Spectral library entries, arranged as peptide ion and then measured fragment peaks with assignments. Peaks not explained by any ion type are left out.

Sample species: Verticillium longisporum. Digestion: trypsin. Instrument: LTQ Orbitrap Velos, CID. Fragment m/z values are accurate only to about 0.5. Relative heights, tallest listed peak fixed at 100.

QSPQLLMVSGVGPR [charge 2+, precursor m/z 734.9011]
[915.6, 22] (y9)
[802.7, 37] (y8)
[726.1, 100] (p-H2O^2)
[671.6, 12] (y7)
[485.6, 20] (y5)
[329.2, 10] (y3)
Probability correct: 0.99